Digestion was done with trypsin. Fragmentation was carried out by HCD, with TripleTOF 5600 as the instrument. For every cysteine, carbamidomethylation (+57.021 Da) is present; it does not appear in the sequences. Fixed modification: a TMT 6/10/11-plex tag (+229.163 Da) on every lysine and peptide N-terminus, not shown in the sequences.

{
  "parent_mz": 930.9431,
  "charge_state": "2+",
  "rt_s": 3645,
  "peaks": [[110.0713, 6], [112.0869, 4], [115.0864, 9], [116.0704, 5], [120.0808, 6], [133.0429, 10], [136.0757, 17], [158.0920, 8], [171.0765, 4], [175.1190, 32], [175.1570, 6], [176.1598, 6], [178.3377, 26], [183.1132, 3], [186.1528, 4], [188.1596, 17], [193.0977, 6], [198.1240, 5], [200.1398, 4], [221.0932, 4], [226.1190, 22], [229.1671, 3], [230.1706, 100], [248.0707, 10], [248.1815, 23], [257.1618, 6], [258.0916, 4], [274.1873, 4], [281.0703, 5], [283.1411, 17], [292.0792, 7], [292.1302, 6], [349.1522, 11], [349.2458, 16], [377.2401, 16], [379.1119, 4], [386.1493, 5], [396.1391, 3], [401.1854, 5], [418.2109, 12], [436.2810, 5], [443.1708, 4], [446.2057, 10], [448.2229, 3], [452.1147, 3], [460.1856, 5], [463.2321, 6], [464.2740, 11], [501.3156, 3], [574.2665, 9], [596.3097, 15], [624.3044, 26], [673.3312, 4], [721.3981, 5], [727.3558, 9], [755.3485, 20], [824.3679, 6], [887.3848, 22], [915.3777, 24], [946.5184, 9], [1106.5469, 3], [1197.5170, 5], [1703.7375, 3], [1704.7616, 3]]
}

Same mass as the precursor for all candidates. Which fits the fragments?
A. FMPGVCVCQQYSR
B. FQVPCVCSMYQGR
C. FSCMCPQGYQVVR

It is C, FSCMCPQGYQVVR. Matched b and y ions per candidate: 2 for A, 2 for B and 12 for C.

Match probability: 0.99
Peak identities:
230.1706: whole tag
175.1190: y1
624.3044: b3
915.3777: b5
887.3848: a5
755.3485: b4
136.0757: imm(Y)
283.1411: int. PQG
377.2401: b1
349.2458: a1
596.3097: a3
349.1522: int. QGY
464.2740: b2
446.2057: int. PQGY
133.0429: imm(C(cam))
727.3558: a4
574.2665: int. PQGYQ
946.5184: y8
158.0920: y1-NH3
257.1618: y2-NH3
120.0808: imm(F)
386.1493: int. CPQ
436.2810: a2
721.3981: y6
1197.5170: b8
274.1873: y2
443.1708: int. CPQG
379.1119: int. SCM
112.0869: imm(R-NH3)
673.3312: int. PQGYQV
452.1147: int. CMC
501.3156: y4
448.2229: int. GYQV
1106.5469: y9